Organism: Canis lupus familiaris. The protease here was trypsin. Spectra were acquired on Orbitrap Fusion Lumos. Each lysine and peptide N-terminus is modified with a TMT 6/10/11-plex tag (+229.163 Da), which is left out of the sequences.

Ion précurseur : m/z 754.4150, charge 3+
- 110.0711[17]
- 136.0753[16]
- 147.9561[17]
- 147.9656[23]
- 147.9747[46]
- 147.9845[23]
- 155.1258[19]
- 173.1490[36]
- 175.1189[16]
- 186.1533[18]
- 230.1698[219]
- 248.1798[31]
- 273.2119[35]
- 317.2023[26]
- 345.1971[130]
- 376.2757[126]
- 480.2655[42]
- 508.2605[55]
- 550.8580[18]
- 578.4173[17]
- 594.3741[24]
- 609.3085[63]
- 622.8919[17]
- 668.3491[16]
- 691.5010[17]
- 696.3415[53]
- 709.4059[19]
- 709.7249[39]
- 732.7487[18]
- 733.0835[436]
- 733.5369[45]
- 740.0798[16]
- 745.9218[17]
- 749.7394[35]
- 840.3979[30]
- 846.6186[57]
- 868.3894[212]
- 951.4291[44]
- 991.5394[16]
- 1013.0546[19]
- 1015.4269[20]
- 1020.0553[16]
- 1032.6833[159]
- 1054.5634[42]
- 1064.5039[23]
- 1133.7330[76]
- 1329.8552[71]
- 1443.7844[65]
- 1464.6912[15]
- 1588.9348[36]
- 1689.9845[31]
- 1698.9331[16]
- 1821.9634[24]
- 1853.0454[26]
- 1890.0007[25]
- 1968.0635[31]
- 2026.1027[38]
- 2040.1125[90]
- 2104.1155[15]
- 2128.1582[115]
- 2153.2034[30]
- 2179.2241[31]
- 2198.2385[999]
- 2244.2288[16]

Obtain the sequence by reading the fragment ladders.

For precursor m/z 754.4150 and charge 3+: neutral mass 2260.223 Da.

y fragments, read from the C-terminus, starting with one water and one proton (19.018):
y1 376.2757: +357.2579 = K(+229.16)
y2 733.5369: +357.2612 = K(+229.16)
y3 846.6186: +113.0817 = L/I
y ion 1032.6833: +186.0647 = a gap, perhaps W, or A + D, or E + G
y ion 1133.7330: +101.0497 = T
How far from the last y ion to MH+? 1127.50 = a stretch of undetermined residues

Series: b; read from: N-terminus; start: a proton (1.007):
b1 345.1971: +344.1898 = D with the terminal +229.16
b2 508.2605: +163.0634 = Y
b3 609.3085: +101.0480 = T
b4 696.3415: +87.0330 = S
b6 868.3894: +172.0479 = a gap, perhaps D + G
b7 1015.4269: +147.0375 = M(+15.99)

Given the precursor mass, the b ion at 1015.4269 and the y ion at 1133.7330 break bonds that are 113.08 apart: L/I

Result: DYTS<gap 172.0479>M[+15.9949]LT<gap 186.0647>LKK, incomplete where a mass is shown. Any L could be I.

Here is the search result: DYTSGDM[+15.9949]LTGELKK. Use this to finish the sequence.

GD accounts for the 172.0479 gap (calc. 172.048).
GE accounts for the 186.0647 gap (calc. 186.064).
Calculated mass 2260.223 Da; observed 2260.223 Da.

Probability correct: 0.99
Explained peaks: imm Y = 136.0753, tag ion = 230.1698, a1 = 317.2023, b1 = 345.1971, y1 = 376.2757, a2 = 480.2655, b2 = 508.2605, b3 = 609.3085, a4 = 668.3491, b4 = 696.3415, parent-CH4SO³⁺ = 733.0835, y2 = 733.5369, a6 = 840.3979, y3 = 846.6186, b6 = 868.3894, b7-CH4SO = 951.4291, b7 = 1015.4269, y5 = 1032.6833, b8-CH4SO = 1064.5039, y6 = 1133.7330, y8-CH4SO = 1329.8552, y11-CH4SO = 1588.9348, y12-CH4SO = 1689.9845, b13-CH4SO = 1821.9634, y13-CH4SO = 1853.0454